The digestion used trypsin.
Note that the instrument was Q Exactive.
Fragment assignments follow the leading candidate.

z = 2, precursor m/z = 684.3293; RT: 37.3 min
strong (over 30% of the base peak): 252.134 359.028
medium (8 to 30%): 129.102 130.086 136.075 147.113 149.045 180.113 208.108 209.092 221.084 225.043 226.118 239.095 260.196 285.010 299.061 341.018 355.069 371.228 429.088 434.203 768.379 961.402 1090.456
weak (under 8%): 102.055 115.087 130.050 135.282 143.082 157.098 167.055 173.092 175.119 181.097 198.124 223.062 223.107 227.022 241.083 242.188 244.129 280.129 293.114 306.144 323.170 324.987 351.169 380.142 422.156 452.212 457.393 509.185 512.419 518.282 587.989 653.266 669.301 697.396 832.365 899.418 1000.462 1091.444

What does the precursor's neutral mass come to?
With 1.00728 as the proton mass, (m/z − 1.00728) × 2 = 1366.644 Da.

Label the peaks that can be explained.
ion	m/z
y1 +K	147.11
y2 +I	260.20
y4 +EE	518.28
y6 +SY	768.38
y7 +M	899.42
y8 +T	1000.46
b2 +QP	226.12
y1-H2O	129.10
y1-NH3	130.09
y2-H2O	242.19
y3-H2O	371.23
b2-H2O	208.11
b2-NH3	209.09
b3-NH3	280.13
b4-NH3	351.17
b5-NH3	452.21
b7-H2O	669.30
b8-H2O	832.37
b9-H2O	961.40
b10-H2O	1090.46
a2	198.12
int. AAT	244.13
int. SYE	380.14
int. YEE	422.16
int. SYEE	509.19
Imm-E	102.06
Imm-Y	136.08

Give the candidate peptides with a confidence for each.
QPAATMSYEEIK - very strong